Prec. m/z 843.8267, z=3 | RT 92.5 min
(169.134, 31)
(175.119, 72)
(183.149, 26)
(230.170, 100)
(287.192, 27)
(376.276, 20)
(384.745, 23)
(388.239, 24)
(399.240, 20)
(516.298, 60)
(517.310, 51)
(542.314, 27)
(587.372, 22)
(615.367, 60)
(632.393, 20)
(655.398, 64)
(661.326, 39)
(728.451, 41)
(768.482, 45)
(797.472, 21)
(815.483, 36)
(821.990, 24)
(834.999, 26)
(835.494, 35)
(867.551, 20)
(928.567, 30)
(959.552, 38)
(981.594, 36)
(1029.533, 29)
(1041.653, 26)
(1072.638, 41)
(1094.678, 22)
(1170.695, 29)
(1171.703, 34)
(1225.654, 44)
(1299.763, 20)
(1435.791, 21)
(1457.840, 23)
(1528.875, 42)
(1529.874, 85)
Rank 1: (tmt)-SPQLLVNLPIPVGPLTPSSNTR
Certainty: probable, 90%
Other candidates: none
PTMs: a TMT 6/10/11-plex tag on the N-terminus; Calculated mass: 2528.4529 Da; Precursor mass error: +2.1 ppm; Explained intensity: 36%; Bonds covered: 10 of 21; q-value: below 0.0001; Species: Synechococcus elongatus; Neutral mass: 2528.458 Da; Residues the ladder does not order: S1-Q3, P9-I10, P11-V12, G13-T16, P17-T21
Marked peaks: 230.170 whole tag; 175.119 y1; 655.398 b4; 768.482 b5; 1225.654 y12; 661.326 y6; 981.594 b7; 1029.533 y10; 542.314 b3; 1094.678 b8; 1435.791 y14; 867.551 b6
Likely also present: (tmt)-GTQVISLLEQLTR (2+, m/z 844.00): 388.239 b2; 516.298 b3; 517.310 y4; 615.367 b4; 728.451 b5; 815.483 b6; 928.567 b7; 959.552 y8; 1041.653 b8; 1072.638 y9; 1170.695 b9; 1171.703 y10; 1299.763 y11

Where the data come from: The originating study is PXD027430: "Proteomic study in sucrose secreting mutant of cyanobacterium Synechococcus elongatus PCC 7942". The biological material was derived from Synechococcus elongatus PCC 7942 = FACHB-805. Experimental condition: strain: PCC 7942. The proteins had been digested by trypsin. The measurements were made on Q Exactive HF.